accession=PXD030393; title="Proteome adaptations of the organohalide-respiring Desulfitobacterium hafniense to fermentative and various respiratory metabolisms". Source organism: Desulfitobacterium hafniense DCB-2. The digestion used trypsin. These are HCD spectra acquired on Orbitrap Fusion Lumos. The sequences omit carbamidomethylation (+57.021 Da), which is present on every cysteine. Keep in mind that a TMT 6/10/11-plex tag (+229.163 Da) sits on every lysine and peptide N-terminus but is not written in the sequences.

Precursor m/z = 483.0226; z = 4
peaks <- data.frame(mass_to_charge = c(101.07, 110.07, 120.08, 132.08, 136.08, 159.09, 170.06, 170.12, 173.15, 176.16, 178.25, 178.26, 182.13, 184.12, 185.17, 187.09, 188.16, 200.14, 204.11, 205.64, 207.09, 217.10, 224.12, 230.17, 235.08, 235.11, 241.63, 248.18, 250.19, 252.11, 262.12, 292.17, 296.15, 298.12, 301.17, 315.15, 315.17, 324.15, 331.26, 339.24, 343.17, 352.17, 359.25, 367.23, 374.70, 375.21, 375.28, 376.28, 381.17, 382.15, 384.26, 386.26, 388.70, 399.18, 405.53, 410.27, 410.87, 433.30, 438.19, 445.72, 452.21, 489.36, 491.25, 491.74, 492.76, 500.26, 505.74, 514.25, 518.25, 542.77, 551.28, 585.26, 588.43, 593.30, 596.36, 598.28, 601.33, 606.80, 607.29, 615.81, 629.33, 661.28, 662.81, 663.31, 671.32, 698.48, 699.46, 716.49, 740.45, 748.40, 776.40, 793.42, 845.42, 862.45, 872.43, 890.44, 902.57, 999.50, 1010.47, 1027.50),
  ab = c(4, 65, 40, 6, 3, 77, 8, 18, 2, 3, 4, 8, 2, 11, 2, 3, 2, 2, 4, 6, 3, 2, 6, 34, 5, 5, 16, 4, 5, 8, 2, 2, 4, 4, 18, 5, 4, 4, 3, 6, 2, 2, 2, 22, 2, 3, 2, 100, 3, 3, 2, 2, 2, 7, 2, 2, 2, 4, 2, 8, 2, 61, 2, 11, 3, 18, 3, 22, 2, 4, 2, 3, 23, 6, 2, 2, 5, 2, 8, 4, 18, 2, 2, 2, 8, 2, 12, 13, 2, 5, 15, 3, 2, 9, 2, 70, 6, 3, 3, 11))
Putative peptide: HDFFNHWQVIK
How sure: 99%
Modifications: only the fixed ones
Calculated mass: 1928.0463 Da
Share of listed intensity explained: 78%
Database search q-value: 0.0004
Protein's organism: Desulfitobacterium hafniense
Residues whose order the peaks leave open: none
Assigned peaks: 376.28 [y1] | 159.09 [imm W] | 890.44 [b5] | 110.07 [imm H] | 489.36 [y2] | 120.08 [imm F] | 230.17 [cleaved tag] | 588.43 [y3] | 514.25 [b6²⁺] | 367.23 [b1] | 629.33 [b3] | 241.63 [b2²⁺] | 776.40 [b4] | 716.49 [y4] | 699.46 [y4-NH3] | 1027.50 [b6] | 184.12 [b1²⁺] | 862.45 [a5] | 445.72 [b5²⁺] | 252.11 [NH internal] | 607.29 [b7²⁺] | 671.32 [b8²⁺] | 399.18 [FNH internal] | 224.12 [NH-CO internal] | 339.24 [a1] | 902.57 [y5] | 315.15 [WQ internal] | 748.40 [a4] | 601.33 [a3] | 315.17 [b3²⁺] | 324.15 [HW internal] | 101.07 [imm Q] | 296.15 [HW-CO internal] | 1010.47 [b6-NH3] | 585.26 [FNHW internal] | 999.50 [a6] | 505.74 [b6-NH3²⁺] | 663.31 [b8-NH3²⁺ M+1] | 698.48 [y4-H2O] | 359.25 [y1-NH3] | 452.21 [HWQ internal] | 872.43 [b5-H2O] | 438.19 [NHW internal] | 551.28 [HWQV internal] | 598.28 [b7-H2O²⁺] | 262.12 [FN internal] | 388.70 [b4²⁺] | 343.17 [b6³⁺] | 662.81 [b8-NH3²⁺]